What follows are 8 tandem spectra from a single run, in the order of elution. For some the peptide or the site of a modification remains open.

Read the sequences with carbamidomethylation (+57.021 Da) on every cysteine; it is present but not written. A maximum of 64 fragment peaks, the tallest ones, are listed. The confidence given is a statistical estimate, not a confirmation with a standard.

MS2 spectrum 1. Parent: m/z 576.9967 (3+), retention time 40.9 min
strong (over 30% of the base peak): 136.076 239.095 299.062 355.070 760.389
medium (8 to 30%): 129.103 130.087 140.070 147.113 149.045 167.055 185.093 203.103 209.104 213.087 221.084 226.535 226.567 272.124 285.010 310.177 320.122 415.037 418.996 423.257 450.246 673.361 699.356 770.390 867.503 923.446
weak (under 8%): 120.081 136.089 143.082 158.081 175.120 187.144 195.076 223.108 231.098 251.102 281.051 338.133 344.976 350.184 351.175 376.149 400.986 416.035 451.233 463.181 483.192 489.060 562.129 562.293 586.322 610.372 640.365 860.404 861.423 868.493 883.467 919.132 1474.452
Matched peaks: 147.113 [y1], 610.372 [y6], 867.503 [y9], 640.365 [y13²⁺], 209.104 [b2], 351.175 [b4], 450.246 [b5], 129.103 [y1-H2O], 130.087 [y1-NH3]
Best match: HAAAVPTTISAVHALAAK
Posterior probability: 90%
Modifications: none
Calculated monoisotopic mass: 1727.9683 Da
Bonds covered: 6 of 17

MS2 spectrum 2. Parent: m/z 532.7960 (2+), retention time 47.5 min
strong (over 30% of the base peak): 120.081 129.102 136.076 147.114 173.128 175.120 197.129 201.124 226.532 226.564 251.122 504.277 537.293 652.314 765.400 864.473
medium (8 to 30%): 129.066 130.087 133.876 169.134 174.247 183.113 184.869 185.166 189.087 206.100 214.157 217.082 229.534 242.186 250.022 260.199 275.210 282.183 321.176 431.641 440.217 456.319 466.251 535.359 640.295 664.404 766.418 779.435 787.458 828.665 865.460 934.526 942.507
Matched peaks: nothing assigned
Best match: not identified

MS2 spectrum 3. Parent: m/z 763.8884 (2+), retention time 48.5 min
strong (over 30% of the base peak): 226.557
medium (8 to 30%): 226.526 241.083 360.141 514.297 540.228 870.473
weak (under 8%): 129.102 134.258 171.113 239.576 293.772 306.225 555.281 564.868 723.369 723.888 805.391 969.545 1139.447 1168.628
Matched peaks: 514.297 [y5], 870.473 [y9], 969.545 [y10], 360.141 [b3], 129.102 [y1-H2O], 241.083 [b2-H2O], 540.228 [b5-H2O], 555.281 [internal-PTVGEA]
Best match: [Acetyl]-SETPTVGEAVPAAQK
Posterior probability: 90%
Modifications: acetylation on the N-terminus
Calculated monoisotopic mass: 1525.7624 Da
Bonds covered: 4 of 14

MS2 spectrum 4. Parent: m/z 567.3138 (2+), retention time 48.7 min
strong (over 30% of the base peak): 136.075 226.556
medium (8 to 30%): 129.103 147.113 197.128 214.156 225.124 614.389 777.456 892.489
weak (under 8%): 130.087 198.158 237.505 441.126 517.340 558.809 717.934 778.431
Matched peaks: 147.113 [y1], 517.340 [y5], 614.389 [y6], 777.456 [y7], 892.489 [y8], 129.103 [y1-H2O], 130.087 [y1-NH3], 225.124 [b2-NH3], 214.156 [a2], 558.809 [precursor-NH3²⁺], 197.128 [internal-PV], 136.075 [imm. Y]
Best match: QLDYPVASIK
Posterior probability: 99%
Modifications: none
Calculated monoisotopic mass: 1132.6128 Da
Bonds covered: 5 of 9

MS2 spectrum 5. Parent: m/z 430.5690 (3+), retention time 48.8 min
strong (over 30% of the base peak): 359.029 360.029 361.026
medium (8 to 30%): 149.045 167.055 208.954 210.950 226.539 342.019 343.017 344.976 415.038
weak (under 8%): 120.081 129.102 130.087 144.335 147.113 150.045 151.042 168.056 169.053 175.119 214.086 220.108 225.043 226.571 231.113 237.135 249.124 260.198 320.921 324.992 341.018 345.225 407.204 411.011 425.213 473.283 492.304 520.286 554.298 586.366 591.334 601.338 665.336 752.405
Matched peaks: 147.113 [y1], 260.198 [y2], 554.298 [y4], 752.405 [y6], 237.135 [b2], 425.213 [b4], 129.102 [y1-H2O], 130.087 [y1-NH3], 407.204 [b4-H2O], 520.286 [b5-H2O], 120.081 [imm. F]
Best match: VHTSLPTFM[Oxidation]LK
Posterior probability: 90%
Modifications: oxidation on M9
Calculated monoisotopic mass: 1288.6849 Da
Bonds covered: 6 of 10

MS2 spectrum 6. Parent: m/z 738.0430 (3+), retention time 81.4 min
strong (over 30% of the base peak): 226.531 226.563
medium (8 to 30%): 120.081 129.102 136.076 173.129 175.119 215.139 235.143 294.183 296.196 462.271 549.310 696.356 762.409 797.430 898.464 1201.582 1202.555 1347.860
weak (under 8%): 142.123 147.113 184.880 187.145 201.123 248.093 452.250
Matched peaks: 147.113 [y1], 294.183 [y2], 462.271 [y4], 549.310 [y5], 797.430 [y7], 898.464 [y8], 1201.582 [b11], 129.102 [y1-H2O], 120.081 [imm. F]
Best match: LGSLDLRDDSELTTFSPAFK
Posterior probability: 90%
Modifications: none
Calculated monoisotopic mass: 2211.1059 Da
Bonds covered: 7 of 19

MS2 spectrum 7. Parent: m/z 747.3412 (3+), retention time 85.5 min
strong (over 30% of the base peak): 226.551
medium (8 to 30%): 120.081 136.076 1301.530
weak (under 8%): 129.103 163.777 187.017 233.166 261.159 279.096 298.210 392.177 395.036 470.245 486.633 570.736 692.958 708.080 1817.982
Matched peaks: 470.245 [y4], 1301.530 [y12], 279.096 [b2], 392.177 [b3], 120.081 [imm. F], 136.076 [imm. Y]
Best match: YDLFSSLLGANEDETDGHTR
Posterior probability: 60%

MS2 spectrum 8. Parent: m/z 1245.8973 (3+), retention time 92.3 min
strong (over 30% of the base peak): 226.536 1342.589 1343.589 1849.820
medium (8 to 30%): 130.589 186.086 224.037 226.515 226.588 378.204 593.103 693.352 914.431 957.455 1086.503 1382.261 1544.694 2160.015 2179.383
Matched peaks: nothing assigned
Best match: no peptide assigned

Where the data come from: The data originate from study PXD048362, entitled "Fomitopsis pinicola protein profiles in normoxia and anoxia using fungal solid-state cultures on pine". Taxon: Fomitopsis pinicola. Protease used: trypsin. MS instrument: Orbitrap Exploris 480.